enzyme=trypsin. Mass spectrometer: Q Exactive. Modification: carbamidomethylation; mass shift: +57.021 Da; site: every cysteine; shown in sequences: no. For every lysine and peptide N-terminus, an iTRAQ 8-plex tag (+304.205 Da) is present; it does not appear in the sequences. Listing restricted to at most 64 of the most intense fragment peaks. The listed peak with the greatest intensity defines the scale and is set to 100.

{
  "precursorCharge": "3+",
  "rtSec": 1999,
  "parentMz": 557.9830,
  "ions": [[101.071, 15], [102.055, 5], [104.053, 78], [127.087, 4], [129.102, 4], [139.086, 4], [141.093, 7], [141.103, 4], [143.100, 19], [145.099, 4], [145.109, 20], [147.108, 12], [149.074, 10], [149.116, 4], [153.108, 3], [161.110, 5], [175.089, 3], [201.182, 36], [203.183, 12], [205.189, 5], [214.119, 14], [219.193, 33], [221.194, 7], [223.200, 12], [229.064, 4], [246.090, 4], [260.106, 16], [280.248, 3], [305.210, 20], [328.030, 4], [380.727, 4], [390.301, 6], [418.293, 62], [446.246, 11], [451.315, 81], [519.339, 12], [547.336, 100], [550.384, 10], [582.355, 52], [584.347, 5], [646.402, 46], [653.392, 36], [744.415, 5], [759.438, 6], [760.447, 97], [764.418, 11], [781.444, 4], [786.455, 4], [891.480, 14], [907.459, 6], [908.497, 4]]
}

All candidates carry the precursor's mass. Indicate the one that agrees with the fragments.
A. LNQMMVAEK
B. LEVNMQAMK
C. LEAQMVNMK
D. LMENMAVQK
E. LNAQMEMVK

Pick B, LEVNMQAMK. Matched b and y ions by option: 2 for A, 9 for B, 4 for C, 2 for D and 3 for E.

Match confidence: firm, 99%
Marked peaks: {"451.32": "y1", "582.36": "y2", "653.39": "y3", "781.44": "y4", "418.29": "b1", "547.34": "b2", "646.40": "b3", "760.45": "b4", "891.48": "b5", "764.42": "y4-NH3", "390.30": "a1", "519.34": "a2", "214.12": "internal VN", "246.09": "internal NM", "260.11": "internal MQ", "101.07": "Imm-Q", "102.06": "Imm-E", "104.05": "Imm-M", "305.21": "whole tag"}